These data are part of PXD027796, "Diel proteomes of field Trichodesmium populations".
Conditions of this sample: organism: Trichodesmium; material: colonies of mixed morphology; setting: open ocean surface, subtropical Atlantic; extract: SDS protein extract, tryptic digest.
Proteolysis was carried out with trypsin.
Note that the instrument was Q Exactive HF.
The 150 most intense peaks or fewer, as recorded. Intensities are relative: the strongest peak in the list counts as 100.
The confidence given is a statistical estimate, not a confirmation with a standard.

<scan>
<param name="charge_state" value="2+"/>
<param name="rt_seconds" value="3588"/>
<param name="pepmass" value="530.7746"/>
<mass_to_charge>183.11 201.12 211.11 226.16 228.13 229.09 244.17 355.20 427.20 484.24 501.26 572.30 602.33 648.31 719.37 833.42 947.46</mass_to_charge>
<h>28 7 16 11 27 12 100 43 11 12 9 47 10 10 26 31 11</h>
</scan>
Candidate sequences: {"LNNFAQEPK": "confident"}
Theoretical neutral mass: 1059.5349 Da
Error: -0.2 ppm
Explained intensity: 84%
Cleavages seen: 6 of 8
Precursor neutral mass: 1059.535 Da
Residues whose order the peaks leave open: Q6-E7, P8-K9
What each peak is:
* 244.17 = y2 +PK
* 501.26 = y4 +QE
* 572.30 = y5 +A
* 719.37 = y6 +F
* 833.42 = y7 +N
* 947.46 = y8 +N
* 228.13 = b2 +LN
* 226.16 = y2-H2O
* 355.20 = y3-H2O
* 484.24 = y4-NH3
* 211.11 = b2-NH3
* 229.09 = int. NN